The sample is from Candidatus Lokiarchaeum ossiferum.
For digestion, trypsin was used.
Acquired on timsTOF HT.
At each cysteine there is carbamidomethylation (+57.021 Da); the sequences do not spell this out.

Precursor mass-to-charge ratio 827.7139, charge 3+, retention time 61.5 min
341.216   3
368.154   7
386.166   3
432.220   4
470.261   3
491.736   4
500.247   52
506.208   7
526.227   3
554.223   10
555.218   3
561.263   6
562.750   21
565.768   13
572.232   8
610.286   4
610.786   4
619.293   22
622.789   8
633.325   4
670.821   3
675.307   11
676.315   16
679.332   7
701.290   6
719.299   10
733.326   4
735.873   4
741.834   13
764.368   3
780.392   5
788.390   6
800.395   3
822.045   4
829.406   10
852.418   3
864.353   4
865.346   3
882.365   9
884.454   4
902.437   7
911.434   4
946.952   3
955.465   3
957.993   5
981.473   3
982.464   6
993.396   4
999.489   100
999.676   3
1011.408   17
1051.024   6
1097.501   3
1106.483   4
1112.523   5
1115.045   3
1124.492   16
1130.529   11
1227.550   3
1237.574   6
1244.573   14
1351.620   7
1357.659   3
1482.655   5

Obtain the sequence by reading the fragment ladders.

The precursor has m/z 827.7139 and charge 3+, which gives a neutral mass of 2480.120 Da.

y ions read from the C-terminal end; the starting point is water plus a proton (19.018):
y? 432.220: +413.202 = a stretch of undetermined residues
y? 561.263: +129.043 = E
y? 675.307: +114.044 = N
y? 788.390: +113.083 = L/I
y? 902.437: +114.047 = N
y? 999.489: +97.052 = P
y? 1130.529: +131.040 = M
y? 1244.573: +114.044 = N
y? 1357.659: +113.086 = L/I
MH+ exceeds the last y ion by 1123.47, corresponding to a stretch of undetermined residues

b series | from N-terminus | start H+ (1.007):
b? 386.166: +385.159 = a stretch of undetermined residues
b? 572.232: +186.066 = a gap that could be W, or A + D, or E + G
b? 719.299: +147.067 = F
b? 882.365: +163.066 = Y
b? 1011.408: +129.043 = E
b? 1124.492: +113.084 = L/I
b? 1237.574: +113.082 = L/I
b? 1351.620: +114.046 = N
b? 1482.655: +131.035 = M

What the steps support is [385.159][186.066]FYELLNMPNLNE[413.202]; they leave the rest open. I and L are not distinguished.

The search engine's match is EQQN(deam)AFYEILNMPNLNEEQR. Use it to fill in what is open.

EQQ weighs 385.160, for the gap of 385.159.
N(deam)A weighs 186.064, for the gap of 186.066.
EQR weighs 413.202, for the gap of 413.202.
Its calculated mass is 2480.128 Da, and the precursor gives 2480.120.

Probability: 95%
Annotation: int(ILN) at 341.216, b3-18 at 368.154, b3 at 386.166, y3 at 432.220, int(EILN) at 470.261, y8-17^2 at 491.736, y8^2 at 500.247, b5-18 at 554.223, y4 at 561.263, y9^2 at 565.768, b5 at 572.232, y10^2 at 622.789, y11-17^2 at 670.821, y5 at 675.307, y11^2 at 679.332, b6-18 at 701.290, b6 at 719.299, y12^2 at 735.873, y6 at 788.390, y13^2 at 800.395, precursor-17^3 at 822.045, b7-18 at 864.353, b7-17 at 865.346, b7 at 882.365, y7 at 902.437, y15-17^2 at 946.952, y15^2 at 955.465, y8-18 at 981.473, y8-17 at 982.464, b8-18 at 993.396, y8 at 999.489, b8 at 1011.408, b9-18 at 1106.483, y18^2 at 1112.523, b9 at 1124.492, y9 at 1130.529, y10-17 at 1227.550, b10 at 1237.574, y10 at 1244.573, b11 at 1351.620, y11 at 1357.659, b12 at 1482.655